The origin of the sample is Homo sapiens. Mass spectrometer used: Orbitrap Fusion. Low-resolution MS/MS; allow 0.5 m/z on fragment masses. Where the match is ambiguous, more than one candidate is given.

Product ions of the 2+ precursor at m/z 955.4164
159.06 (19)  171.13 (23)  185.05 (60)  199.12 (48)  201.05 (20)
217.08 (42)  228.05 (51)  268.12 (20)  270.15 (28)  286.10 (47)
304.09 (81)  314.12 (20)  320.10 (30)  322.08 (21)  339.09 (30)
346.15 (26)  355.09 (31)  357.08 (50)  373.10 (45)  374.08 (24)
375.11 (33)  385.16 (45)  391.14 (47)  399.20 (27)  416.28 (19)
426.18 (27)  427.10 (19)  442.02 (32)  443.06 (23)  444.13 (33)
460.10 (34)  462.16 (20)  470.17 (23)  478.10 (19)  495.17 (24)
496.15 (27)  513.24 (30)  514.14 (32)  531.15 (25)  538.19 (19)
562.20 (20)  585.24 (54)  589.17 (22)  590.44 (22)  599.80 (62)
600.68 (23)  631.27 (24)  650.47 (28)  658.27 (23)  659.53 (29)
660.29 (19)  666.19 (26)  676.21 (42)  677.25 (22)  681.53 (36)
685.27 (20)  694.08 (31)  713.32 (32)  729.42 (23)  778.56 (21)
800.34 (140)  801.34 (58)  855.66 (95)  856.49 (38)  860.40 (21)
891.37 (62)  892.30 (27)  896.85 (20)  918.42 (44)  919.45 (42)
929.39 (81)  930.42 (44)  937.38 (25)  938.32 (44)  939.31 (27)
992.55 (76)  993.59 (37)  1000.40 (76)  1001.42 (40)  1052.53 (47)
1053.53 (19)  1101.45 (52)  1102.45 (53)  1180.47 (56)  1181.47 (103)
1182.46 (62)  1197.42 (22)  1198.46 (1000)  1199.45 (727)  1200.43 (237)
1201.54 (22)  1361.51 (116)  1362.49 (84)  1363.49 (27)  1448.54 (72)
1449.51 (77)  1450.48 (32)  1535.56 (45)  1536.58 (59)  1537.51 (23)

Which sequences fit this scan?
1. ASSESSYPTAESQAEAER[+10.0083]	high, 99%

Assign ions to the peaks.
mz,ion
1198.46,y(11)
1199.45,y(11) 13C
800.34,y(7)
1361.51,y(12)
1181.47,y(11)-NH3
1362.49,y(12) 13C
929.39,y(8)
1449.51,y(13) 13C
1000.40,y(9)
1448.54,y(13)
1182.46,y(11)-NH3 13C
185.05,y(1)
801.34,y(7) 13C
1180.47,y(11)-H2O
585.24,y(5)
1101.45,y(10)
228.05,b(3)-H2O
357.08,b(4)-H2O
1535.56,y(14)
385.16,y(3)
930.42,y(8) 13C
1001.42,y(9) 13C
375.11,b(4)
444.13,b(5)-H2O
713.32,y(6)
514.14,y(4)
496.15,y(4)-H2O
531.15,b(6)-H2O
1197.42,b(12)
314.12,y(2)
462.16,b(5)
159.06,b(2)

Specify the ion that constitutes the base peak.
Identity of m/z 1198.46: y(11) - the last 11 residues (PTAESQAEAER), charge 1+.